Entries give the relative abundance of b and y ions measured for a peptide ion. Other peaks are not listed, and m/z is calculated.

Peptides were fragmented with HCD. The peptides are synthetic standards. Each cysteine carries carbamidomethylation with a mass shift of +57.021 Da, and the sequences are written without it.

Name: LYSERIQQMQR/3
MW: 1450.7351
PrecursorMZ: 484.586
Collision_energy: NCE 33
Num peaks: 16
175.119 66 y1
277.155 26 b2
303.178 11 y2
325.169 1 b5++
364.187 3 b3
434.218 19 y3
445.740 3 b7++
480.264 55 y7++
544.785 43 y8++
562.277 32 y4
588.301 999 y9++
649.330 8 b5
669.833 487 y10++
690.335 33 y5
803.419 26 y6
890.473 2 b7

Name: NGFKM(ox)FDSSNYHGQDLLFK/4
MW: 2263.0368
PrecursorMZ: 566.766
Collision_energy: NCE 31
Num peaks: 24
147.113 470 y1
172.072 177 b2
294.181 510 y2
319.140 149 b3
371.173 152 b6++
407.265 122 y3
447.235 35 b4
479.261 261 y8++
520.349 209 y4
560.793 199 y9++
594.270 81 b5
617.814 270 y10++
635.376 29 y5
649.309 254 y16+++
661.330 439 y11++
698.331 41 y17+++
704.846 999 y12++
717.339 202 y18+++
762.360 294 y13++
820.456 518 y7
835.894 178 y14++
909.412 102 y15++
957.515 236 y8
1120.579 41 y9

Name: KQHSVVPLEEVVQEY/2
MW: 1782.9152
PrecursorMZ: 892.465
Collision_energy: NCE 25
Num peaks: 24
182.081 168 y1
257.161 33 b2
311.124 85 y2
394.220 60 b3
439.182 337 y3
445.266 20 b8++
509.788 24 b9++
538.251 127 y4
574.309 508 b10++
580.320 182 b5
623.843 540 b11++
637.319 33 y5
673.377 480 b12++
679.389 999 b6
737.407 694 b13++
801.928 994 b14++
889.525 85 b8
1018.568 101 b9
1105.541 393 y9
1147.611 112 b10
1204.610 62 y10
1246.679 228 b11
1345.747 280 b12
1473.806 21 b13

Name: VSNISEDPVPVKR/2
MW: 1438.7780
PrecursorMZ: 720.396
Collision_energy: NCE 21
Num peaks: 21
175.119 78 y1
187.108 13 b2
301.151 215 b3
303.214 32 y2
414.235 236 b4
499.335 267 y4
501.267 49 b5
513.783 43 y9++
570.325 56 y10++
627.346 260 y11++
630.309 76 b6
670.862 159 y12++
695.456 999 y6
745.336 589 b7
810.483 185 y7
939.526 129 y8
941.457 107 b9
1026.558 450 y9
1137.579 21 b11
1139.642 38 y10
1253.685 14 y11

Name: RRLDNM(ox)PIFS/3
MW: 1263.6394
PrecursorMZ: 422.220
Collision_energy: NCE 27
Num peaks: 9
106.050 427 y1
253.118 185 y2
271.164 52 b4++
328.185 294 b5++
401.703 999 b6++
450.229 158 b7++
506.771 881 b8++
541.320 64 b4
580.306 325 b9++

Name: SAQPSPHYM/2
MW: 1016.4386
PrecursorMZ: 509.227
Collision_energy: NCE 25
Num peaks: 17
150.058 15 y1
159.076 211 b2
287.135 175 b3
313.122 17 y2
317.636 16 y5++
366.163 51 y6++
384.188 6 b4
430.192 46 y7++
434.701 2 b8++
450.181 44 y3
471.220 4 b5
547.233 228 y4
634.265 67 y5
705.331 6 b7
731.318 999 y6
859.377 14 y7
868.395 3 b8

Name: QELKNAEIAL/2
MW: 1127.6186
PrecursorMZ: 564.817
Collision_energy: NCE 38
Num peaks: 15
132.102 999 y1
203.139 873 y2
258.108 311 b2
307.169 9 b5++
316.223 20 y3
342.687 19 b6++
371.193 209 b3
407.209 45 b7++
499.287 46 b4
613.330 44 b5
684.367 80 b6
758.441 27 y7
813.410 317 b7
926.494 32 b8
997.531 15 b9

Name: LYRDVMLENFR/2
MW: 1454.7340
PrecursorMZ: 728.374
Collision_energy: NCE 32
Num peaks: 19
175.119 999 y1
277.155 247 b2
322.187 266 y2
433.256 372 b3
436.230 816 y3
548.283 514 b4
565.273 328 y4
590.301 316 y9++
647.351 115 b5
671.832 151 y10++
678.357 388 y5
778.392 370 b6
809.397 623 y6
891.476 456 b7
908.466 659 y7
1020.518 667 b8
1023.493 779 y8
1134.561 513 b9
1281.630 152 b10

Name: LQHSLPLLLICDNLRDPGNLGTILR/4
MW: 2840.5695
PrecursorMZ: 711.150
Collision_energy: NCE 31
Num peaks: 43
175.119 56 y1
242.150 23 b2
288.203 20 y2
336.724 9 y6++
338.692 73 b6++
379.209 41 b3
395.235 150 b7++
401.287 30 y3
451.777 330 b8++
466.241 54 b4
470.782 37 y9++
502.335 65 y4
508.319 188 b9++
559.356 397 y5
564.861 16 b10++
571.962 26 y15+++
579.325 169 b5
606.346 71 y11++
609.656 45 y16+++
662.888 51 y12++
672.440 79 y6
676.378 35 b6
702.389 9 b12++
719.910 147 y13++
755.091 13 y20+++
761.747 10 b20+++
777.423 307 y14++
786.483 26 y7
789.462 226 b7
843.505 17 y8
857.439 999 y15++
894.003 11 b15++
902.546 387 b8
913.981 476 y16++
940.557 137 y9
951.517 35 b16++
970.523 206 y17++
1015.630 223 b9
1027.065 46 y18++
1028.554 34 b18++
1055.584 15 y10
1085.576 37 b19++
1128.714 27 b10

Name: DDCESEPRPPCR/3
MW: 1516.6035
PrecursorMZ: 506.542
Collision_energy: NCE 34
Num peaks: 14
175.119 132 y1
231.061 175 b2
265.131 9 y4++
343.182 10 y5++
391.092 71 b3
391.708 999 y6++
432.202 9 y3
456.229 101 y7++
499.745 893 y8++
529.255 142 y4
564.267 755 y9++
644.282 781 y10++
701.796 56 y11++
782.409 9 y6

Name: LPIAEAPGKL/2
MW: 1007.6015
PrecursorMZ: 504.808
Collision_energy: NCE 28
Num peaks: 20
132.102 56 y1
211.144 277 b2
260.197 30 y2
317.218 13 y3
324.228 54 b3
395.265 44 b4
399.740 20 y8++
414.271 223 y4
439.261 40 b9++
448.266 999 y9++
485.308 117 y5
524.308 47 b5
595.345 96 b6
614.351 99 y6
685.388 406 y7
692.398 10 b7
749.419 64 b8
798.472 288 y8
877.514 20 b9
895.525 136 y9

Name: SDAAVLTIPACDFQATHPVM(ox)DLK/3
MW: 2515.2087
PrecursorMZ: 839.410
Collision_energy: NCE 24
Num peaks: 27
147.113 3 y1
203.066 16 b2
260.197 55 y2
274.103 122 b3
345.140 235 b4
444.209 180 b5
522.259 8 y4
557.293 85 b6
651.829 9 y11++
658.341 55 b7
718.380 70 y6
771.425 17 b8
789.358 16 y13++
824.877 14 y14++
855.439 23 y7
873.403 999 y15++
929.945 166 y16++
956.487 14 y8
980.469 289 y17++
1027.524 20 y9
1037.011 349 y18++
1086.545 92 y19++
1122.064 13 y20++
1155.583 9 y10
1157.582 6 y21++
1302.651 13 y11
1745.799 16 y15

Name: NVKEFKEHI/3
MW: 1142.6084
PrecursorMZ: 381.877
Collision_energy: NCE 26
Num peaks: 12
132.102 275 y1
214.119 95 b2
269.161 133 y2
337.187 427 y5++
398.203 135 y3
465.756 999 y7++
471.256 197 b4
506.764 283 b8++
515.290 679 y8++
526.298 106 y4
673.367 163 y5
802.409 261 y6

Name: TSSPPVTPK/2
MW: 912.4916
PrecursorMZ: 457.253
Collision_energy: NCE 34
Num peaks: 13
147.113 300 y1
189.087 240 b2
244.166 457 y2
271.171 91 y5++
319.697 594 y6++
345.213 242 y3
363.213 41 y7++
444.282 59 y4
541.334 859 y5
569.293 20 b6
638.387 999 y6
725.419 490 y7
812.451 138 y8